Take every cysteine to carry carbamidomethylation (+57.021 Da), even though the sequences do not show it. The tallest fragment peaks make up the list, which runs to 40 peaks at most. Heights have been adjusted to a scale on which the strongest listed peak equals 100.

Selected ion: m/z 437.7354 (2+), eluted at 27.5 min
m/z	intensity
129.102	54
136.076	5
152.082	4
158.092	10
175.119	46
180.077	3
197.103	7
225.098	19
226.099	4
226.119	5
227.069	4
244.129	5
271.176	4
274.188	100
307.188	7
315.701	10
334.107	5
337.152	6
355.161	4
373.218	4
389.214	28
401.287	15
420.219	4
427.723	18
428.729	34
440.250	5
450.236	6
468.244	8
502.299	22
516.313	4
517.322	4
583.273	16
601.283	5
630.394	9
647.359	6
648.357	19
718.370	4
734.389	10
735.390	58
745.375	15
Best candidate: EDKIDVR, probability 0.99
Theoretical neutral mass: 873.4556 Da
Bonds covered: 6 of 6
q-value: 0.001
Species: Dicentrarchus labrax
Neutral mass: 873.456 Da
Peptide ends: one end was not made by the enzyme
Order taken from the database: none
Identified fragments: 158.092 y(1)-NH3+, 175.119 y(1)+, 227.069 b(2)-H2O+, 244.129 int. DK, 274.188 y(2)+, 307.188 y(5)-NH3++, 315.701 y(5)++, 355.161 b(3)-H2O+, 373.218 y(6)++, 389.214 y(3)+, 428.729 precursor-H2O++, 468.244 b(4)-H2O+, 502.299 y(4)+, 583.273 b(5)-H2O+, 601.283 b(5)+, 630.394 y(5)+

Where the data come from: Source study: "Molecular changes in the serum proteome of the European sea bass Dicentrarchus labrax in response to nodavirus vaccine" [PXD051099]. The sample was sourced from Dicentrarchus labrax. Sample conditions: material: blood serum. Enzyme: trypsin. Instrument used: Orbitrap Exploris 480.